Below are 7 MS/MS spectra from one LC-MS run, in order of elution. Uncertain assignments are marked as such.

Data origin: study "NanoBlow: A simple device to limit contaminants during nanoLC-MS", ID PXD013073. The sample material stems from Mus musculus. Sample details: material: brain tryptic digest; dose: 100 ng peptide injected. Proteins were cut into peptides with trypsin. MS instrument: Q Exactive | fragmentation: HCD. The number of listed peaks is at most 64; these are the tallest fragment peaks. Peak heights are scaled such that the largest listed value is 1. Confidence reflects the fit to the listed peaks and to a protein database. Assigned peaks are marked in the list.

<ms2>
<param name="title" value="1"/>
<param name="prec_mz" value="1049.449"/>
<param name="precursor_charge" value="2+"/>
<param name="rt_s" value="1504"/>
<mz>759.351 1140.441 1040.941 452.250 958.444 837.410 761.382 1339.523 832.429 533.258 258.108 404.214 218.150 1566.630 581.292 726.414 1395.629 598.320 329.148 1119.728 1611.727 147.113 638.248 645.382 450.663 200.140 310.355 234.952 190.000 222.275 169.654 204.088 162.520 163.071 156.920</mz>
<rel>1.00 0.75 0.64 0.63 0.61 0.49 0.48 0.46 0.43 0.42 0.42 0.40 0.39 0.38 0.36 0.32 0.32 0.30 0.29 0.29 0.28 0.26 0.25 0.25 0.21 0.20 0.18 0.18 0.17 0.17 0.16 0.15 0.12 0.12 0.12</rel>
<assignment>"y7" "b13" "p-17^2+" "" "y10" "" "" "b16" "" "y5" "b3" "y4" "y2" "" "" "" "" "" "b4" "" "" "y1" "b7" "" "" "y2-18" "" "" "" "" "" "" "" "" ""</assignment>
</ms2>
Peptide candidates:
  AGEASAESTGAADGAAPEEGEAK + a sodium ion in place of a proton (+21.982 Da) (site open) (confidence 40%)
  anything else (confidence 60%)
Neutral mass: 2096.883 Da

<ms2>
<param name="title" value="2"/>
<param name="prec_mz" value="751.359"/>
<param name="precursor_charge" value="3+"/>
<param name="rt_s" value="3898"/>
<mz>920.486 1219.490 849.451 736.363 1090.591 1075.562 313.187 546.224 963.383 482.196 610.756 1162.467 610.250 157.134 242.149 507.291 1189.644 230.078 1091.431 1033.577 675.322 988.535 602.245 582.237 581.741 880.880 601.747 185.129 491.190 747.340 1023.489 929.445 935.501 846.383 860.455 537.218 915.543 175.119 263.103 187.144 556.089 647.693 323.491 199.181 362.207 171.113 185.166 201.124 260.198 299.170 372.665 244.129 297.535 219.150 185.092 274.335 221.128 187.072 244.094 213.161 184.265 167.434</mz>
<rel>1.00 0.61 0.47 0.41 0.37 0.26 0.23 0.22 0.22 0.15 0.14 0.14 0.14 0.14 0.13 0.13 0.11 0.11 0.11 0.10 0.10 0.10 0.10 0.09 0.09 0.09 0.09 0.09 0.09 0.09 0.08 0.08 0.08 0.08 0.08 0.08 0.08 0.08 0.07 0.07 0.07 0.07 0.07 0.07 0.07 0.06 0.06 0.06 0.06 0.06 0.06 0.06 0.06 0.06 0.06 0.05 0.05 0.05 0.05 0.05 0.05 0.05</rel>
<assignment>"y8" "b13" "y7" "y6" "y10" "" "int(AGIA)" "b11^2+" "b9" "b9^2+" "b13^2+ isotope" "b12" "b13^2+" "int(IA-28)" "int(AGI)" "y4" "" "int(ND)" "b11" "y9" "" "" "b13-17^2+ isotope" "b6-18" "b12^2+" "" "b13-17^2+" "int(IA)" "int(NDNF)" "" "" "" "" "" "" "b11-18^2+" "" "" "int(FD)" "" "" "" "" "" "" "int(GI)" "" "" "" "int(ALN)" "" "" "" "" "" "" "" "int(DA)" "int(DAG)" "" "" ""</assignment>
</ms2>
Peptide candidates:
  SNSHSSTFDAGAGIALNDNFVK (confidence 90%)
Modified residues: none; Formula: C96H146N28O35; Calculated monoisotopic mass: 2251.0505 Da; Neutral mass: 2251.055 Da

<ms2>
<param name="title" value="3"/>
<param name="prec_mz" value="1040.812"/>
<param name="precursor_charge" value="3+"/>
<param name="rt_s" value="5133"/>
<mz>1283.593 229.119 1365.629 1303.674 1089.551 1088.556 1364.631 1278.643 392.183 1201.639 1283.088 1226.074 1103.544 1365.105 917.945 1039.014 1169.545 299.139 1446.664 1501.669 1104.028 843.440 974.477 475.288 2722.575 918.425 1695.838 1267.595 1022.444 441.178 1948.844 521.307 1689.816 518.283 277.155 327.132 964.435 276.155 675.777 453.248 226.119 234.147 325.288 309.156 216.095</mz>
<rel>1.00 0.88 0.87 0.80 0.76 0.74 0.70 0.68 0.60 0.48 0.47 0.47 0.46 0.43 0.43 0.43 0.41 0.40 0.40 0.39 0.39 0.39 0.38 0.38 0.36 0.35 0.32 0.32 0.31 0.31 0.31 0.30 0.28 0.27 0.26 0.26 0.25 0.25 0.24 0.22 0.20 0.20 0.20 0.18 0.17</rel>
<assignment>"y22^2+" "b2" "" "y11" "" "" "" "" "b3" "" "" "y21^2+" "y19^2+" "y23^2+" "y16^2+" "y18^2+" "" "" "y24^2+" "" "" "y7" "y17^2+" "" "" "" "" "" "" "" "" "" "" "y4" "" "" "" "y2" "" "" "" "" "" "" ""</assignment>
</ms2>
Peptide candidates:
  DIYYN(deam)NMEEIC(cam)GGEKPYLSPDILEEK (confidence 50%)
  DIYYNNMEEIC(cam)GGEKPYLSPDILEEK at M+1 (confidence 30%)
  anything else (confidence 20%)
The extra dalton could be deamidation or an isotope peak.
Neutral mass: 3119.414 Da

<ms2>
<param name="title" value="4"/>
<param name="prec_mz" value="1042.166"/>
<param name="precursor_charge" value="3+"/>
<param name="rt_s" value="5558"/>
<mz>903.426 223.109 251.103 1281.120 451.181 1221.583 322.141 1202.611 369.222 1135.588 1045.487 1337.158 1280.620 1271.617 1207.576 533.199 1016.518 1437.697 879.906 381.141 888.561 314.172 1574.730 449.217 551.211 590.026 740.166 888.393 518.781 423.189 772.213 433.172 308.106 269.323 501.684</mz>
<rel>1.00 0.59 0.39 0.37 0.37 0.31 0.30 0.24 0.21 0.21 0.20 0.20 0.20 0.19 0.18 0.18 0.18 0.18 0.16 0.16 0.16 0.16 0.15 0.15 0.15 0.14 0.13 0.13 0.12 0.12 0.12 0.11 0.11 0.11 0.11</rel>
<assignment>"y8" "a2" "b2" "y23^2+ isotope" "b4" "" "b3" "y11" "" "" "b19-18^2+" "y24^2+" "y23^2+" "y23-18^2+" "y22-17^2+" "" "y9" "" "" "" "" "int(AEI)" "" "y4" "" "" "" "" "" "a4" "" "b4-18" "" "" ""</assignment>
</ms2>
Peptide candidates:
  SYAEIEQTITLDHSEGFSVLPDELC(cam)AAK at M+1 (confidence 65%)
  SYAEIEQ(deam)TITLDHSEGFSVLPDELC(cam)AAK (confidence 10%)
  anything else (confidence 25%)
The extra dalton could be deamidation or an isotope peak.
Neutral mass: 3123.476 Da (M+1 peak)

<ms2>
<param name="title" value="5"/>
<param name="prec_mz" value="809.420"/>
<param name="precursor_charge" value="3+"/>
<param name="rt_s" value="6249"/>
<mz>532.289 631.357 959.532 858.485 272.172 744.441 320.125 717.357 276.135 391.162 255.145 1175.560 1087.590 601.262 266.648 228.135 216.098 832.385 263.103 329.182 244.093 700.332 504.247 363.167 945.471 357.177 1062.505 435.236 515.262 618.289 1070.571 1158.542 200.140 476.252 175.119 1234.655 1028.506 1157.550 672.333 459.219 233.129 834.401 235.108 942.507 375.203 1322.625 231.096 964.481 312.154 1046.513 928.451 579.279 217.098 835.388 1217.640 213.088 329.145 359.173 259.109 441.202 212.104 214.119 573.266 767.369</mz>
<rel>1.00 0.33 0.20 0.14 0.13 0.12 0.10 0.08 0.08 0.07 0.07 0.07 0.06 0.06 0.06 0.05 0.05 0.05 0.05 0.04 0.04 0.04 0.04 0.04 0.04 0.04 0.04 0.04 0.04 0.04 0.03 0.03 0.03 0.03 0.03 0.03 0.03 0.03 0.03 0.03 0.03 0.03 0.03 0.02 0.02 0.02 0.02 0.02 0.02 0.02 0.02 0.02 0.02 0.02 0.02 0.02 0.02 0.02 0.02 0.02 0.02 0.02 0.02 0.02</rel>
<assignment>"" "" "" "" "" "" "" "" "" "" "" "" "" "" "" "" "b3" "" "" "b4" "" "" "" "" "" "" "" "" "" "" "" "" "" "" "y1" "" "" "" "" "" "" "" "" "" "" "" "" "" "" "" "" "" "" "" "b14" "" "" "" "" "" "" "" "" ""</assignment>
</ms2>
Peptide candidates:
  ASGLRGKSSGAGSTSDAYTVIQVGR at M+1 (confidence 50%)
  ASGLRGKSSGAGSTSDAYTVIQ(deam)VGR (confidence 10%)
  anything else (confidence 40%)
The extra dalton could be deamidation or an isotope peak.
Neutral mass: 2425.238 Da (M+1 peak)

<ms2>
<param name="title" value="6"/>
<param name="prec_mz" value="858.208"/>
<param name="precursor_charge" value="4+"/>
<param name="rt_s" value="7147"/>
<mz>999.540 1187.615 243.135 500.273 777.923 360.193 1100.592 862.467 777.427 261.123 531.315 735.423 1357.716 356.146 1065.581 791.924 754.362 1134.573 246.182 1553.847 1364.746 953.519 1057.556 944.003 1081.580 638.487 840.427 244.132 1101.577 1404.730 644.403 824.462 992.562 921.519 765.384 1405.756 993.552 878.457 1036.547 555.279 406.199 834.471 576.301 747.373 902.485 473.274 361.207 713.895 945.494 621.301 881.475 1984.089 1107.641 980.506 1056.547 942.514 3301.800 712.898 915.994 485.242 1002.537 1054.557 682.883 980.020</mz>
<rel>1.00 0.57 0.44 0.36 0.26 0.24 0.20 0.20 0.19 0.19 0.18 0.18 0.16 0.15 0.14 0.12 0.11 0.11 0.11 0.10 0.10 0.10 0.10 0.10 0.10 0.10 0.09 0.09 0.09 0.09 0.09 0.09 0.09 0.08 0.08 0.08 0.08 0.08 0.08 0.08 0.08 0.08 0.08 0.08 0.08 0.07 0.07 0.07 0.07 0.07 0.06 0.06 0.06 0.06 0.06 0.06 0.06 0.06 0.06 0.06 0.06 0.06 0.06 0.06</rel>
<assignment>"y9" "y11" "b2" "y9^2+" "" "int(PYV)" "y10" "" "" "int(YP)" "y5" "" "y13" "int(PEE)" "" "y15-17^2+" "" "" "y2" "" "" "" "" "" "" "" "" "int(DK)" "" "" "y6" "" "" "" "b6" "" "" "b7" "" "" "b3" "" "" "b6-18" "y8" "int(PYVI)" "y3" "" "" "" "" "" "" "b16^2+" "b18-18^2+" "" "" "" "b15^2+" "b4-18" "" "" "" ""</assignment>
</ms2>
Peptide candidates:
  EIYPYVIQELRPTLN(deam)ELGISTPEELGLDKV (confidence 35%)
  EIYPYVIQ(deam)ELRPTLNELGISTPEELGLDKV (confidence 30%)
  EIYPYVIQELR(cit)PTLNELGISTPEELGLDKV (confidence 15%)
  EIYPYVIQELRPTLNELGISTPEELGLDKV at M+1 (confidence 15%)
Neutral mass: 3428.803 Da

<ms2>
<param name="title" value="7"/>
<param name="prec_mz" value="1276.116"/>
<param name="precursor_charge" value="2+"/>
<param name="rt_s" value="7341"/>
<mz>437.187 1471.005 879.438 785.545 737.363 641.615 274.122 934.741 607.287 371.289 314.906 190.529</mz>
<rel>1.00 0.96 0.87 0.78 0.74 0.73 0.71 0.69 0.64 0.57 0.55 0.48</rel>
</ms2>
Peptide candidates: no reliable match
Neutral mass: 2550.217 Da